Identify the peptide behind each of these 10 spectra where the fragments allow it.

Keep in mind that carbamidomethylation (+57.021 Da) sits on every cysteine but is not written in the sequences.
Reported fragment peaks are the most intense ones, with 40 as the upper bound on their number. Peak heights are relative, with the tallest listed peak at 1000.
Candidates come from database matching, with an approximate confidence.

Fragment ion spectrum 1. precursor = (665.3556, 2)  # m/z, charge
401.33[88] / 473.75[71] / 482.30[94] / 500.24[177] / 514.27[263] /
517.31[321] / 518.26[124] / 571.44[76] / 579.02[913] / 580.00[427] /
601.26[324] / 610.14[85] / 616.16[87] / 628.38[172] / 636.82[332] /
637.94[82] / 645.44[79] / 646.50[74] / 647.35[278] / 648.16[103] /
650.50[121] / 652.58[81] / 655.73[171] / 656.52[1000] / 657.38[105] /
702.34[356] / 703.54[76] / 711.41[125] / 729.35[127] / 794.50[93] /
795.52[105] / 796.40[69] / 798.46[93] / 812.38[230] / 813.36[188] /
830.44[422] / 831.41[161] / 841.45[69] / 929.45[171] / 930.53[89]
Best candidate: VATEVQTSPLER
Match probability: 99%
Could also be: none close
Mods: none; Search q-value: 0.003; Peptide ends: one end was not made by the enzyme
Peak identities: 514.27 (y4), 601.26 (y5 +S), 702.34 (y6 +T), 830.44 (y7 +Q), 929.45 (y8 +V), 500.24 (b5), 628.38 (b6 +Q), 729.35 (b7 +T), 812.38 (y7-H2O), 571.44 (y10-H2O++), 482.30 (b5-H2O), 711.41 (b7-H2O), 798.46 (b8-H2O), 656.52 (precursor-H2O++), 831.41 (y7 M+1), 930.53 (y8 M+1)

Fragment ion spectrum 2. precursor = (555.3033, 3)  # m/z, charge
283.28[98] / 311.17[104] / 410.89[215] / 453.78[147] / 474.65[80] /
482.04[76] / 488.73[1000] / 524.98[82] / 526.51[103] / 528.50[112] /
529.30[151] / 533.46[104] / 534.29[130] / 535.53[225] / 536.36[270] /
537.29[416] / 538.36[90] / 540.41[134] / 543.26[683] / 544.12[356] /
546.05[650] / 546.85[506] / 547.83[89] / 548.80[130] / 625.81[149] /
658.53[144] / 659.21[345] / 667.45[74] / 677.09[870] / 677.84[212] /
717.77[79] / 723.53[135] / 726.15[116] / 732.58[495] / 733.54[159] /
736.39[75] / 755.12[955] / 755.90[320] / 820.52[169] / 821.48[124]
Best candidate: GPGVSM(+15.99)IGKPTINFTK selected as M+1
Match probability: 55%
Could also be: none close
Peak identities: 723.53 (y6), 820.52 (y7 +P), 410.89 (y7++), 474.65 (y8++ +K), 677.09 (y12++), 755.12 (y14++ +GV), 536.36 (y15+++ +P), 311.17 (b4), 658.53 (b7 +SM(+15.99)I), 717.77 (y13-H2O++), 283.28 (a4)

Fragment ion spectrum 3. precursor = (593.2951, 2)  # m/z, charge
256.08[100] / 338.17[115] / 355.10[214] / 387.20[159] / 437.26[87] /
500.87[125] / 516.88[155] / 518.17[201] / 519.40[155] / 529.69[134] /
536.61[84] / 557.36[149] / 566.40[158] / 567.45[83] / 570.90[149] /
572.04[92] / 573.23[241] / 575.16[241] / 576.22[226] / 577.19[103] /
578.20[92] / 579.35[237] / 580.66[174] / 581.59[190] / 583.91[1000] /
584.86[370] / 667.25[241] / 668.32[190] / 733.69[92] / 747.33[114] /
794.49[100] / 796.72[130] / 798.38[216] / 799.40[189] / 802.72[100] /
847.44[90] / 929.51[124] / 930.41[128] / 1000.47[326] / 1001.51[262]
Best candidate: ALAMMTEVYR selected as M+1
Match probability: 99%
Could also be: none close
Mods: none; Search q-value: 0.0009; Source protein: Sucrose-phosphate synthase (KP509_18G044300, A0A8T2SQR9)
Peak identities: 338.17 (y2 +YR), 437.26 (y3 +V), 566.40 (y4 +E), 667.25 (y5 +T), 798.38 (y6 +M), 929.51 (y7 +M), 1000.47 (y8 +A), 500.87 (y8++), 557.36 (y9++ +L), 256.08 (b3 +ALA), 387.20 (b4 +M), 518.17 (b5 +M), 847.44 (b8 +TEV), 583.91 (precursor-H2O++), 1001.51 (y8 M+1)

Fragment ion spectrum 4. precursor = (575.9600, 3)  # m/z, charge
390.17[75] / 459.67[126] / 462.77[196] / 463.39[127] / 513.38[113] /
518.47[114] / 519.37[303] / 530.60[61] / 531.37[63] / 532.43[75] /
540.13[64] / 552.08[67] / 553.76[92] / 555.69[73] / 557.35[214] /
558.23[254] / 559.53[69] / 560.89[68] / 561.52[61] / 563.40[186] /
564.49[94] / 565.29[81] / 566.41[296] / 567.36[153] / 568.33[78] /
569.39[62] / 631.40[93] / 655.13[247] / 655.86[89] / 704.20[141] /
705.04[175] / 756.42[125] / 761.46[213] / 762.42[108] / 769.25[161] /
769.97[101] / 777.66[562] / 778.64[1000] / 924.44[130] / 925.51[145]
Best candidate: NSLSFAAAAMAGLASASGK selected as M+1
Match probability: 60%
Could also be: none close
Peak identities: 553.76 (y13++), 518.47 (b11++), 531.37 (b5-H2O), 761.46 (y9 or b17++)

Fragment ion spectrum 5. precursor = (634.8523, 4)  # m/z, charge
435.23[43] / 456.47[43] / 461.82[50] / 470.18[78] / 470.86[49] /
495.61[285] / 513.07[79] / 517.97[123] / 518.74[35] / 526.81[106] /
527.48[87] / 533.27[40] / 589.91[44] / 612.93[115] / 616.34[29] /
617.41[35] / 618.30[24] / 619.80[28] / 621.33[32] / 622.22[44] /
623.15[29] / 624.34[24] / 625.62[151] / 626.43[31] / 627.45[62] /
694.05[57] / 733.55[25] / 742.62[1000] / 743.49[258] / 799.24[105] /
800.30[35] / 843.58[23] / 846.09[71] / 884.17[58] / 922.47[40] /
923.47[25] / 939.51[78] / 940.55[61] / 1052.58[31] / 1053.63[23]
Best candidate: QNHYLLGLLPPAHLTQDLQVHK selected as M+1
Match probability: 90%
Could also be: none close
Mods: none; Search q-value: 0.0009; Source protein: Malic enzyme (KP509_23G008600, A0A8T2RZW6)
Peak identities: 694.05 (y12++), 742.62 (y13++ +P), 495.61 (y13+++), 799.24 (y14++ +L), 884.17 (y16++ +GL), 939.51 (b8), 1052.58 (b9 +L), 526.81 (b9++), 922.47 (b8-NH3), 923.47 (b8-NH3 M+1), 1053.63 (b9 M+1)

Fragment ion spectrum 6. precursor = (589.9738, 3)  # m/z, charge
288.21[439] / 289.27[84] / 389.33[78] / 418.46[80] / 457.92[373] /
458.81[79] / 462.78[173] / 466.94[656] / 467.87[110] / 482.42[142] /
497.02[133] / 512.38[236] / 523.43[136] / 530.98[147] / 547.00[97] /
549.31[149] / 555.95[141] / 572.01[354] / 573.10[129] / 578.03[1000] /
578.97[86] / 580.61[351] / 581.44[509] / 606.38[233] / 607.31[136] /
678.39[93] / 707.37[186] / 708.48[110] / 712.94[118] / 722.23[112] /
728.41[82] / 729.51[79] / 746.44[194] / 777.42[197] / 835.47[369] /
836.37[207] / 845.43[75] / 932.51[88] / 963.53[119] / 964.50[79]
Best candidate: YKDTVDLPQTGFNLR selected as M+1
Match probability: 99%
Could also be: none close
Mods: none; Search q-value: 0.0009; Source protein: isoleucine--tRNA ligase (KP509_08G016200, A0A8T2U644)
Peak identities: 288.21 (y2 +LR), 549.31 (y4 +FN), 606.38 (y5 +G), 707.37 (y6 +T), 523.43 (y9++ +LPQ), 580.61 (y10++ +D), 722.23 (b6), 530.98 (b9++ +LPQ), 581.44 (b10++ +T), 389.33 (b3-H2O), 418.46 (y7++ or b7++), 457.92 (b8-H2O++ or y8-H2O++), 466.94 (y8++ or b8++), 835.47 (y7 or b7), 932.51 (y8 or b8), 708.48 (y6 M+1)

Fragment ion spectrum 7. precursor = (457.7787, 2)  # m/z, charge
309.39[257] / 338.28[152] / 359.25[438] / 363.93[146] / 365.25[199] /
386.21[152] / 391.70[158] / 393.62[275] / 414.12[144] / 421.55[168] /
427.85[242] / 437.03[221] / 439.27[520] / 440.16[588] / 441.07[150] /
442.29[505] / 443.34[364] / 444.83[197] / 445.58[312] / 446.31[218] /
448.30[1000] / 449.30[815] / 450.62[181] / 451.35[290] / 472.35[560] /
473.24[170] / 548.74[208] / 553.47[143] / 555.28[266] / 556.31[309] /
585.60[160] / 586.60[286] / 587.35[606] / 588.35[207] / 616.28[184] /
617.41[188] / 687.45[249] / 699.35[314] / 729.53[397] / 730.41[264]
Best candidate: VDNLLALR selected as M+1
Match probability: 95%
Could also be: none close
Mods: none; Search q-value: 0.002; Source protein: Acetyltransferase component of pyruvate dehydrogenase complex (KP509_04G008900, A0A8T2USI9)
Peak identities: 359.25 (y3 +ALR), 472.35 (y4 +L), 699.35 (y6 +NL), 442.29 (b4), 555.28 (b5 +L), 448.30 (precursor-H2O++), 473.24 (y4 M+1)

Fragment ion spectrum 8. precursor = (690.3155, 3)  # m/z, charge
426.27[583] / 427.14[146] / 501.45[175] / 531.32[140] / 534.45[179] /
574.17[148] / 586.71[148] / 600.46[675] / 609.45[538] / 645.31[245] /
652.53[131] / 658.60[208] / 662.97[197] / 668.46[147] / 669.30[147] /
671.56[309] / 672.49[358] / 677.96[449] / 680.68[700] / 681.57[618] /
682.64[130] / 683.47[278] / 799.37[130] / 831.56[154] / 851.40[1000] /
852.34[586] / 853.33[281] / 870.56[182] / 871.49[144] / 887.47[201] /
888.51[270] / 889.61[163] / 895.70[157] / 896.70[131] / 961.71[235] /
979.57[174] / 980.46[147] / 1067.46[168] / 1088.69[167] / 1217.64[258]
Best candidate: KVEEALEAMSEPEAM(+15.99)EMK selected as M+1
Match probability: 80%
Could also be: KVEEALEAMSEPEAMEM(+15.99)K selected as M+1 [10%]
Source protein: glycine--tRNA ligase (KP509_20G009400, A0A8T2SFW8)
Peak identities under the best match: 851.40 (y7), 426.27 (y7++), 980.46 (y8 +E), 1067.46 (y9 +S), 534.45 (y9++), 799.37 (b7), 870.56 (b8 +A), 501.45 (b9++ +M), 1088.69 (b10 +S), 1217.64 (b11 +E), 609.45 (b11++), 831.56 (b15++), 961.71 (b17++ or y17-H2O++), 852.34 (y7 M+1)

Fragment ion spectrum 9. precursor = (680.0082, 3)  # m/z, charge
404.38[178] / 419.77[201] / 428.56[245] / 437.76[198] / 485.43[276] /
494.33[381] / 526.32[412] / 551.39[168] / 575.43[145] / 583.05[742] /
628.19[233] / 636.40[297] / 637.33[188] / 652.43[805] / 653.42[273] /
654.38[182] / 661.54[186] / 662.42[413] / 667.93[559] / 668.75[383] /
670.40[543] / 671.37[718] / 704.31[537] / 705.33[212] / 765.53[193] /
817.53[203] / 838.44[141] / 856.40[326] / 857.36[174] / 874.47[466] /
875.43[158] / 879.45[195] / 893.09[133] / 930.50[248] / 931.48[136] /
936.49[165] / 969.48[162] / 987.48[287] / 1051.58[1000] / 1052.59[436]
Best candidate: ENNKDTTALN(+0.98)GNITFSVAK
Match probability: 98%
Could also be: none close
Mods: deamidation on N10; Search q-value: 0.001; Source protein: 33 kDa subunit of oxygen evolving system of photosystem II (KP509_13G017600, A0A8T2TH01)
Peak identities: 404.38 (y4), 551.39 (y5 +F), 652.43 (y6 +T), 765.53 (y7 +I), 879.45 (y8 +N), 936.49 (y9 +G), 1051.58 (y10 +N(+0.98)), 526.32 (y10++), 583.05 (y11++ +L), 874.47 (b8), 437.76 (b8++), 987.48 (b9 +L), 494.33 (b9++), 856.40 (b8-H2O), 969.48 (b9-H2O), 485.43 (b9-H2O++), 653.42 (y6 M+1), 857.36 (b8-H2O M+1), 875.43 (b8 M+1), 1052.59 (y10 M+1)

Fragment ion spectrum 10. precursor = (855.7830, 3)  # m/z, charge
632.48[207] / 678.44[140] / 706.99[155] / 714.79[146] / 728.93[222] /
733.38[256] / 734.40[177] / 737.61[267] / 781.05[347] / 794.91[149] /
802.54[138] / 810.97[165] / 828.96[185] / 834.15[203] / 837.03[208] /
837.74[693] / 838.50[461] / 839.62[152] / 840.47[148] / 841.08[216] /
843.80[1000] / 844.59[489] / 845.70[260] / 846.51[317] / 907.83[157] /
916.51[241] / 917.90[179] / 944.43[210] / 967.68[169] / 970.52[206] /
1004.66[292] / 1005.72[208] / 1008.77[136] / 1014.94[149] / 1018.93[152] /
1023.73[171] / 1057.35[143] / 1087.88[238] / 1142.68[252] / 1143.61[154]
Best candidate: KPLLLIHGEEDNNSGTLTLQSER selected as M+1
Match probability: 90%
Could also be: none close
Mods: none; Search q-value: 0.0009; Source protein: Probable glutamyl endopeptidase, chloroplastic (KP509_01G107700, A0A8T2VP26)
Peak identities: 632.48 (y5), 733.38 (y6 +T), 846.51 (y7 +L), 1004.66 (y9 +GT), 1057.35 (y19++), 678.44 (b6), 737.61 (b13++), 781.05 (b14++ +S), 916.51 (b17++ +GTL), 1023.73 (b19++ +TL), 1087.88 (b20++ +Q), 1005.72 (y9 M+1)

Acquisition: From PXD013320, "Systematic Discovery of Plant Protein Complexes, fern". Sample origin: Ceratopteris richardii. Digest: trypsin. Measurements were performed with Orbitrap Fusion as the instrument. Low-resolution MS/MS; allow 0.5 m/z on fragment masses.